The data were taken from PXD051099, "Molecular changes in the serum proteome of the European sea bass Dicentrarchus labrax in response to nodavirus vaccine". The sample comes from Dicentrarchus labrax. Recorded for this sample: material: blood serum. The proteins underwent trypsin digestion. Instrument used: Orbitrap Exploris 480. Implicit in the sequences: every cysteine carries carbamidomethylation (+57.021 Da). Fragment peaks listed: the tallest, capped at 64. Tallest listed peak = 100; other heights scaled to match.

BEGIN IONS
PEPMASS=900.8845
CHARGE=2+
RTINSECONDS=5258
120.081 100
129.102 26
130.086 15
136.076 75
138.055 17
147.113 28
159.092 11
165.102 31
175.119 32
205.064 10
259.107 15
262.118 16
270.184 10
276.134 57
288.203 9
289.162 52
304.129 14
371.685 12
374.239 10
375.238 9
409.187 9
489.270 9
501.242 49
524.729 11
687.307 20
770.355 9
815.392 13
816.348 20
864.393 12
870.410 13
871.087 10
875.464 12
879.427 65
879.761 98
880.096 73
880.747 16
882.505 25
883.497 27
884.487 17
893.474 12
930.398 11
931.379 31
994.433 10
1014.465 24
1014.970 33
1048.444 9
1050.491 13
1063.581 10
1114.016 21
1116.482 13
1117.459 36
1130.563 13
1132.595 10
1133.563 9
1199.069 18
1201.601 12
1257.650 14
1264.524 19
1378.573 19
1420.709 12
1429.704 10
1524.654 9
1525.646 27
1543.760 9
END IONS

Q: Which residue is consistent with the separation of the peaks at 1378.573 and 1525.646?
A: Gap of 147.073 observed, consistent with residue mass 147.068 for phenylalanine (F).

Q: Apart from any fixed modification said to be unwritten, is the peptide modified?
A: Yes, it has deamidation on Q10.

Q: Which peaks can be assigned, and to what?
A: y1 at 175.119; y2 at 289.162; y4 at 501.242; y6 at 687.307; y7 at 816.348; y8 at 931.379; y9 at 1117.459; y10 at 1264.524; y11 at 1378.573; y12 at 1525.646; b2 at 276.134; b2-NH3 at 259.107; FNF internal at 409.187; imm(F) at 120.081; imm(W) at 159.092

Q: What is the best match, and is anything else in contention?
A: FQFNFWDEGQ(+0.98)PDNR (confidence 0.98)

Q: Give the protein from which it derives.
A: C-type lectin domain-containing protein (LOC127363565, A0A8P4G5D5), residues 126 to 139 (shared; other genes: 1).